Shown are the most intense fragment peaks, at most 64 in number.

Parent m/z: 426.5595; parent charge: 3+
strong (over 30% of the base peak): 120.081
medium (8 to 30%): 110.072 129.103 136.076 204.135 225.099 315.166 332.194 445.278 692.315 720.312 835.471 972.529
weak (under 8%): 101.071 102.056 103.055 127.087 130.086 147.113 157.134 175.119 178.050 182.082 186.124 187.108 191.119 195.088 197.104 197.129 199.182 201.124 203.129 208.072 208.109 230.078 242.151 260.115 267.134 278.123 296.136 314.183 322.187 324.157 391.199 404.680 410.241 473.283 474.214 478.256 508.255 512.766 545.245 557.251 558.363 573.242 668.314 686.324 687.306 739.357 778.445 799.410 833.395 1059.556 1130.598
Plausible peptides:
#1 FASHGGYLLQGK, probability 0.99
Calculated mass: 1276.6564 Da
Matched intensity: 81%
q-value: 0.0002
Neutral mass: 1276.657 Da
Stretches of unproven order: none
Peak identities:
120.08,imm F
972.53,y(9)
204.14,y(2)
835.47,y(8)
445.28,y(4)
110.07,imm H
136.08,imm Y
692.32,a(7)
129.10,y(1)-18
315.17,y(3)-17
720.31,b(7)
332.19,y(3)
225.10,internal-SH
187.11,y(2)-17
191.12,a(2)
1130.60,y(11)
1059.56,y(10)
147.11,y(1)
314.18,y(3)-18
558.36,y(5)
833.40,b(8)
186.12,y(2)-18
101.07,imm Q
130.09,y(1)-17
242.15,internal-LQ
296.14,internal-ASH
778.45,y(7)
557.25,b(6)
478.26,y(9)-17^2+
197.10,internal-SH-28
195.09,internal-HG
391.20,internal-GGYL

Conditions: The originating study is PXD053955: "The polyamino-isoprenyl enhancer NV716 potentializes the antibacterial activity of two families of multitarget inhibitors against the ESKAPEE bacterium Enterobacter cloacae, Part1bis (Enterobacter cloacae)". The biological material was derived from Enterobacter cloacae. The sample: strain: ATCC 23355; material: cell lysate; extract: streptavidin enrichment of click-labelled proteins. The proteins had been digested by trypsin. Source instrument: Q Exactive Plus. Where isotope peaks gave a fragment's charge, it was converted to its singly charged m/z.